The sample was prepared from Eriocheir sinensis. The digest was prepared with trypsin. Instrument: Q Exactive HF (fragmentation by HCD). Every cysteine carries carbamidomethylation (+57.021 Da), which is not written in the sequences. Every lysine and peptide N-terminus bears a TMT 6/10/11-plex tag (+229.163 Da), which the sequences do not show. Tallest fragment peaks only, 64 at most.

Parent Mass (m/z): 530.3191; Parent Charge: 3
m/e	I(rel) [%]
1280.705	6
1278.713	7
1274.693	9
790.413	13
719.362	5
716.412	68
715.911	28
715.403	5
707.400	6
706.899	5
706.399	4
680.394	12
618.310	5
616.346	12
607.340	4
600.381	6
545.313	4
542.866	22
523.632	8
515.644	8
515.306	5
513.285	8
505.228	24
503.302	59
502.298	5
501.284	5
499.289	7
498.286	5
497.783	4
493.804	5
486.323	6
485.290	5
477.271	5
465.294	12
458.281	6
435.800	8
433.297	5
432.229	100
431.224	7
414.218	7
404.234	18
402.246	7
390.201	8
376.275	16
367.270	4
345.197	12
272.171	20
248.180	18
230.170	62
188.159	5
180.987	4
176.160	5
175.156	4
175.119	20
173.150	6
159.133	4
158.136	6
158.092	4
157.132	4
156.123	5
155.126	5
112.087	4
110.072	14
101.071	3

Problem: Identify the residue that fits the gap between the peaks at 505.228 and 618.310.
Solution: The gap amounts to 113.082; the matching residue is leucine or isoleucine (L/I) at residue mass 113.084.

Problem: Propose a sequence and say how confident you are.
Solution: CDLTHKK
Estimated probability: 99%
Runners-up: -

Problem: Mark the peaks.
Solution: tag ion at 230.170 | b2 at 505.228 | y5 2+ at 542.866 | y1 at 376.275 | immonium H at 110.072 | b1 at 390.201 | y3 2+ at 435.800 | y4 2+ at 486.323 | y6 2+ at 600.381 | b4 at 719.362 | b3 at 618.310 | y2 2+ at 367.270 | b6 2+ at 607.340

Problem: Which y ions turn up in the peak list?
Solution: y1, y2, y3, y4, y5 and y6.

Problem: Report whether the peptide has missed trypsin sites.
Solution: 1; cleavage was missed after K6.